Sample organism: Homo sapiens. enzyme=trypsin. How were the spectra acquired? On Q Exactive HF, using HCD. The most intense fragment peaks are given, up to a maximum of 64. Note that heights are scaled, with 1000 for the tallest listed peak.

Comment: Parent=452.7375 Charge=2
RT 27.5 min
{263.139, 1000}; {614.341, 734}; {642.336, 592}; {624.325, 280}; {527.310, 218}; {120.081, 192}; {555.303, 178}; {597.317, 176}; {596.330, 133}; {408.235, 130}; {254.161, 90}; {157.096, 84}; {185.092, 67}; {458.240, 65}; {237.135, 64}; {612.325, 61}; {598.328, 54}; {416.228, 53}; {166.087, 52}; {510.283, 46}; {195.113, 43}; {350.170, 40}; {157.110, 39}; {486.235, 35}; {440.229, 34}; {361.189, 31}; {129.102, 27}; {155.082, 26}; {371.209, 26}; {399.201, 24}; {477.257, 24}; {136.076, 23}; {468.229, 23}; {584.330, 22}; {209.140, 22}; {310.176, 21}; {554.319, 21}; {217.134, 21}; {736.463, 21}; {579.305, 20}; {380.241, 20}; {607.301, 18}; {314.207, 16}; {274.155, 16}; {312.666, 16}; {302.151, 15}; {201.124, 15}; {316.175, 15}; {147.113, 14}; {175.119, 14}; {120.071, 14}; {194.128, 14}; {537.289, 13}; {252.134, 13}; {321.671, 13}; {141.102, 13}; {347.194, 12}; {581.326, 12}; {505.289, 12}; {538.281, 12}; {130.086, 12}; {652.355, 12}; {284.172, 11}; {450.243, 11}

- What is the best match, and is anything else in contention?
  RPPGFSPF, confident

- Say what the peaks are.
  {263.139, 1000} y2; {614.341, 734} a6; {642.336, 592} b6; {624.325, 280} b6-H2O; {527.310, 218} a5; {120.081, 192} immonium F; {555.303, 178} b5; {597.317, 176} ?; {596.330, 133} ?; {408.235, 130} b4; {254.161, 90} b2; {157.096, 84} SP-CO internal; {185.092, 67} SP internal; {458.240, 65} ?; {237.135, 64} b2-NH3; {612.325, 61} ?; {598.328, 54} ?; {416.228, 53} ?; {166.087, 52} y1; {510.283, 46} ?; {195.113, 43} PP internal; {350.170, 40} y3; {157.110, 39} ?; {486.235, 35} PPGFS internal; {440.229, 34} ?; {361.189, 31} b7-H2O++; {129.102, 27} ?; {155.082, 26} PG internal; {371.209, 26} ?; {399.201, 24} PPGF internal; {477.257, 24} ?; {136.076, 23} ?; {468.229, 23} ?; {584.330, 22} ?; {209.140, 22} ?; {310.176, 21} ?; {554.319, 21} ?; {217.134, 21} ?; {736.463, 21} ?; {579.305, 20} ?; {380.241, 20} a4; {607.301, 18} ?; {314.207, 16} ?; {274.155, 16} ?; {312.666, 16} b6-H2O++; {302.151, 15} PGF internal; {201.124, 15} ?; {316.175, 15} ?; {147.113, 14} ?; {175.119, 14} ?; {120.071, 14} ?; {194.128, 14} ?; {537.289, 13} b5-H2O; {252.134, 13} PPG internal; {321.671, 13} b6++; {141.102, 13} ?; {347.194, 12} ?; {581.326, 12} ?; {505.289, 12} ?; {538.281, 12} b5-NH3; {130.086, 12} ?; {652.355, 12} ?; {284.172, 11} ?; {450.243, 11} ?

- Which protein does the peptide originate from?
  Kininogen-1 (KNG1, P01042), residues 381 to 388.

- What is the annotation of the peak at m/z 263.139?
  At m/z 263.139 the ion is y2, which denotes the last 2 residues (PF), charge 1+.

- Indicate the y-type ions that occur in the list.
  y1, y2 and y3.

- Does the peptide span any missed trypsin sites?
  Count: 0.